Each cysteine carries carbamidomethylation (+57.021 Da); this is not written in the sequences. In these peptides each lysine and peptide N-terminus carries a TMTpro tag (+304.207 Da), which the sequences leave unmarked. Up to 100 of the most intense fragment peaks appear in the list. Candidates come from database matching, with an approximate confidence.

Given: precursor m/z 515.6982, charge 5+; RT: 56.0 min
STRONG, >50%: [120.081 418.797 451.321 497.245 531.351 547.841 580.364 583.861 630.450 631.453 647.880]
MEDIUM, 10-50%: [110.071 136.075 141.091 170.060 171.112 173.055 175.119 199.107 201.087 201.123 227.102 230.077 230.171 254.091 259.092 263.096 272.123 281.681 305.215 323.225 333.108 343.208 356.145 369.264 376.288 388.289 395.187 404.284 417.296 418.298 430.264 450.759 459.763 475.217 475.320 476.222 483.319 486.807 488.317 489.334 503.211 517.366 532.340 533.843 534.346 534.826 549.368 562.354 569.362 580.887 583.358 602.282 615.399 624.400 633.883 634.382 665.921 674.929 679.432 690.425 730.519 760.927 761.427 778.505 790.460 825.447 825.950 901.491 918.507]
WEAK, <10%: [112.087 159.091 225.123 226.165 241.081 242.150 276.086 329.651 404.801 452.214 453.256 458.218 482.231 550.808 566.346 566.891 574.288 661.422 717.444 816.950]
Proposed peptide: KVEEAEPEEFVVEK
How sure: 90%
PTMs: only the fixed ones
Chemical formula: C98[13C]21H191N19[15N]6O36
Precursor mass error: +5.3 ppm
Protein: Chromobox protein homolog 3 (CBX3, Q13185)
Position in protein: 21-34
Protein's organism: Homo sapiens
Stretches of unproven order: P7-E8
Interpreted peaks: 120.081 (Imm-F), 226.165 (y1^2+), 281.681 (y2-H2O^2+), 305.215 (intact tag), 356.145 (internal EPE), 369.264 (b1^2+), 418.797 (b2^2+), 451.321 (y1), 483.319 (b3^2+), 503.211 (internal PEEF), 547.841 (b4^2+), 562.354 (y2-H2O), 580.364 (y2), 583.358 (b5^2+), 583.861 (b5^2+ 13C), 602.282 (internal PEEFV), 647.880 (b6^2+), 661.422 (y3-H2O), 679.432 (y3), 760.927 (b8^2+), 761.427 (b8^2+ 13C), 778.505 (y4), 825.447 (b9^2+), 825.950 (b9^2+ 13C)

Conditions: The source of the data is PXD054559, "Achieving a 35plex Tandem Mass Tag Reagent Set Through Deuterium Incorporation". The sample under study is from Homo sapiens. Protease used: trypsin. Fragmentation was carried out by HCD.